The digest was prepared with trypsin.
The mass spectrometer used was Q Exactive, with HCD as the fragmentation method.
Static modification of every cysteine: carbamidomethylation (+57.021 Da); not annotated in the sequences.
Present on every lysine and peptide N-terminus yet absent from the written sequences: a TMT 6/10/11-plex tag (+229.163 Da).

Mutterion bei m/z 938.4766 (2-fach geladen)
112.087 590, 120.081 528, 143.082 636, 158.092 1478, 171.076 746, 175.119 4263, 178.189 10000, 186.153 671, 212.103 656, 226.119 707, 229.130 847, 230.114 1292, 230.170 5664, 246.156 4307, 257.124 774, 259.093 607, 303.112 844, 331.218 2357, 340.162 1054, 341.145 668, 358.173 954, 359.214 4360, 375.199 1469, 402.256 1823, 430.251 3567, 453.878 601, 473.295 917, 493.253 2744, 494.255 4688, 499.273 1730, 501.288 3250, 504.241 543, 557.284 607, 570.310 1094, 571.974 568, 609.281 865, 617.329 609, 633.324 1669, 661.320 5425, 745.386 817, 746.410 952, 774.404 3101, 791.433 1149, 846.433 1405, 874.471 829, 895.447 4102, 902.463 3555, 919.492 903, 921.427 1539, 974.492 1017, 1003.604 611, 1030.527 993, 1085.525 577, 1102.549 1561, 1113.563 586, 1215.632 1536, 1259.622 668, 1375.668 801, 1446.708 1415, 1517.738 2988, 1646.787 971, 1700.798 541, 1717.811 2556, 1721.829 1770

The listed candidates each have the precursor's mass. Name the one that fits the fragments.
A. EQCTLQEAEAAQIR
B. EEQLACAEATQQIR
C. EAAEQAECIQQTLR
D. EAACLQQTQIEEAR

D, sequence EAACLQQTQIEEAR. b and y ions with a match: 3 for A, 3 for B, 7 for C and 21 for D.

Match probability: 0.99
Fragment assignments:
175.119,y1
246.156,y2
375.199,y3
504.241,y4
617.329,y5
745.386,y6
846.433,y7
974.492,y8
1102.549,y9
1215.632,y10
1375.668,y11
1446.708,y12
1517.738,y13
359.214,b1
430.251,b2
501.288,b3
661.320,b4
774.404,b5
902.463,b6
1030.527,b7
1259.622,b9
158.092,y1-NH3
229.130,y2-NH3
358.173,y3-NH3
1085.525,y9-NH3
1113.563,b8-H2O
331.218,a1
402.256,a2
473.295,a3
633.324,a4
746.410,a5
874.471,a6
143.082,internal AA
212.103,internal QT-H2O
230.114,internal QT
257.124,internal QQ
259.093,internal EE
303.112,internal AAC
112.087,imm. R-NH3
230.170,cleaved tag